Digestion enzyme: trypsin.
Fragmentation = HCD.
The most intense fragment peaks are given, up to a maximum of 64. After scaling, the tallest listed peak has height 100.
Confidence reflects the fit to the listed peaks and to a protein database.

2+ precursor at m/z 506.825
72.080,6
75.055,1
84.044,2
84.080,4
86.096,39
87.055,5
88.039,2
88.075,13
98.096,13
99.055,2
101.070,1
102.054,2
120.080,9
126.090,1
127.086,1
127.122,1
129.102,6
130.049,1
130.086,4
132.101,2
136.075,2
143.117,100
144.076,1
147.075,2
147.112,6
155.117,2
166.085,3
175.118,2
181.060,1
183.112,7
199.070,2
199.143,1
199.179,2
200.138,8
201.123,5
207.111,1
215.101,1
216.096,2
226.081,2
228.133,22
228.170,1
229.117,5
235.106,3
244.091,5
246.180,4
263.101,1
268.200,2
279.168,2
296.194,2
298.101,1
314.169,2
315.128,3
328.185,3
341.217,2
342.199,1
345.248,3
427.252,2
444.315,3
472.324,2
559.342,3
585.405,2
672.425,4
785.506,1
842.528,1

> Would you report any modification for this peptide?
Yes - carbamidomethylation on the N-terminus.

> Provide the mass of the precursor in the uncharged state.
Take the m/z, subtract 1.00728, multiply what remains by 2, and you get 1011.635 Da.

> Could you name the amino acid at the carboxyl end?
Residue: lysine (K).

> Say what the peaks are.
| m/z | ion |
|---|---|
| 143.12 | a1 |
| 86.10 | L/I immonium |
| 228.13 | b2 |
| 200.14 | a2 |
| 72.08 | V immonium |
| 147.11 | y1 |
| 129.10 | y1-H2O |
| 229.12 | internal LD |
| 201.12 | internal LD-CO |
| 246.18 | y2 |
| 130.09 | y1-NH3 |
| 672.43 | y6 |
| 84.08 | K-NH3 immonium |
| 444.32 | y4 |
| 559.34 | y5 |
| 328.19 | internal LDV |
| 345.25 | y3 |
| 427.25 | internal LDVV |
| 88.04 | D immonium |
| 314.17 | internal DVV |
| 341.22 | b3 |
| 842.53 | y8 |
| 785.51 | y7 |
| 215.10 | internal DV |
| 228.17 | y2-H2O |
| 342.20 | internal ILD |
| 199.14 | internal VV |

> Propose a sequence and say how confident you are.
(cam)-LGILDVVVK
Posterior probability: 90%
Also possible: none close

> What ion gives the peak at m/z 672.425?
Ion y6 is the peak at m/z 672.425: the last 6 residues (LDVVVK), charge 1+.

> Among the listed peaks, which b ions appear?
b2 and b3.

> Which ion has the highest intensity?
m/z 143.117 is assigned as a1, that is, the first residue (L), charge 1+, minus CO.